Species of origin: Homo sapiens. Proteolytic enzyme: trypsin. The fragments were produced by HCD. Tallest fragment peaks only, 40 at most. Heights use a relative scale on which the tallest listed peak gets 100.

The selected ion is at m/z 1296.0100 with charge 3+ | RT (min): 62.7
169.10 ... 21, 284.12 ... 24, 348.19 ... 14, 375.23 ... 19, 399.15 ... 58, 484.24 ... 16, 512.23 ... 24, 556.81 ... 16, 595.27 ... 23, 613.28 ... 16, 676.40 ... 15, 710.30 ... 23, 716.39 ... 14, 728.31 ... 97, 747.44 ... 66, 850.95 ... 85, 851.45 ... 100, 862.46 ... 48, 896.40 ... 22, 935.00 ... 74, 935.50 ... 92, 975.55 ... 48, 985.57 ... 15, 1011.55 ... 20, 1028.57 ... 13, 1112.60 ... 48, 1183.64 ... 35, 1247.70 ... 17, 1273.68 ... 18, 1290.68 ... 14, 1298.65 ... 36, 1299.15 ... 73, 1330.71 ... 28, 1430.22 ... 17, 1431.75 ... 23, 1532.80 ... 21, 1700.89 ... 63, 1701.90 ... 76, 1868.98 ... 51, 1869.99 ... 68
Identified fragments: 375.23 [y3 +LSR]; 676.40 [y6 +TTV]; 747.44 [y7 +A]; 862.46 [y8 +D]; 975.55 [y9 +L]; 1112.60 [y10 +H]; 556.81 [y10 2+]; 1183.64 [y11 +A]; 1330.71 [y12 +F]; 1431.75 [y13 +T]; 1532.80 [y14 +T]; 1700.89 [y16 +PA]; 850.95 [y16 2+]; 1868.98 [y18 +PA]; 935.00 [y18 2+]; 1298.65 [y25 2+]; 716.39 [b7]; 1028.57 [b10 +QAI]; 1011.55 [b10-NH3]; 1273.68 [b12-NH3]; 169.10 [int PA]; 284.12 [int PAD]; 348.19 [int AIY]; 399.15 [int PADD]; 512.23 [int PADDL]; 613.28 [int PADDLT]; 851.45 [y16 2+ 13C]; 935.50 [y18 2+ 13C]; 1299.15 [y25 2+ 13C]; 1701.90 [y16 13C]; 1869.99 [y18 13C]
Assignment: [Carbamyl]-KGSITSVQAIYVPADDLTDPAPATTFAHLDATTVLSR (90%)
Modifications: carbamylation on the N-terminus
Formula: C171H273N45O58
Explained intensity: 84%
From protein: ATP synthase F(1) complex subunit beta, mitochondrial (ATP5F1B, P06576)
Species: Homo sapiens
Neutral mass: 3885.008 Da
Stretches of unproven order: K1-V7, Q8-I10, Y11-V12, P13-D19, P20-A21, P22-A23, T32-V34, L35-R37